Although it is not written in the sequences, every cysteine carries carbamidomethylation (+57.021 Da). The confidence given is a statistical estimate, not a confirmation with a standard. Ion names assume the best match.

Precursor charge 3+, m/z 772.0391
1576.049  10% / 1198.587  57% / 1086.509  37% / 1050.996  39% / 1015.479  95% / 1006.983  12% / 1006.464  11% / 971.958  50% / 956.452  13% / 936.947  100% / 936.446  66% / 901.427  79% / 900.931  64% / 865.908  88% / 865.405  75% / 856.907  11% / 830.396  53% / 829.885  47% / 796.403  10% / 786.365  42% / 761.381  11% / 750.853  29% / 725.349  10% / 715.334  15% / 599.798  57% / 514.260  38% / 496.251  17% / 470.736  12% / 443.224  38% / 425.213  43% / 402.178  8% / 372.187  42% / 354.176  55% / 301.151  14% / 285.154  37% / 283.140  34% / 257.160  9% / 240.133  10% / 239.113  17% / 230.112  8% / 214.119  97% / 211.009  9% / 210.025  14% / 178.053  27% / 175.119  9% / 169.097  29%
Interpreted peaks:
| m/z | ion |
|---|---|
| 175.119 | y1 |
| 214.119 | b3 |
| 230.112 | int. AAS |
| 257.160 | a4 |
| 285.154 | b4 |
| 301.151 | int. AAAS |
| 354.176 | b5-H2O |
| 372.187 | b5 |
| 425.213 | b6-H2O |
| 443.224 | b6 |
| 496.251 | b7-H2O |
| 514.260 | b7 |
| 599.798 | y13 2+ |
| 715.334 | y16 2+ |
| 725.349 | b10-H2O |
| 750.853 | y17 2+ |
| 761.381 | y8 |
| 786.365 | y18 2+ |
| 796.403 | b11-H2O |
| 829.885 | y19 2+ |
| 856.907 | y20-NH3 2+ |
| 865.405 | y20 2+ |
| 865.908 | y20 2+ isotope |
| 900.931 | y21 2+ |
| 901.427 | y21 2+ isotope |
| 936.446 | y22 2+ |
| 936.947 | y22 2+ isotope |
| 971.958 | y23 2+ |
| 1006.464 | y24-H2O 2+ |
| 1015.479 | y24 2+ |
| 1050.996 | y25 2+ |
| 1086.509 | y26 2+ |
| 1198.587 | y13 |
Interpretation: AAAASAAAASAASGSPGPGEGSAGGEKR
Match confidence: 0.99
Elemental formula: C92H152N32O38; Precursor mass error: +0.4 ppm; Share of listed intensity explained: 85%; Backbone bonds with an ion: 14 of 27; Protein: Transcription intermediary factor 1-beta (TRIM28, Q13263); Peptide ends: one end was not made by the enzyme; Residues the ladder does not order: S13-S15, P16-E20, G21-K27

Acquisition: Taxon: Homo sapiens. Sample details: strain: HEK293T; material: cells; genotype: FLAG-KAP1 overexpression. The peptides result from digestion with trypsin. Fragmentation: HCD; instrument: Q Exactive.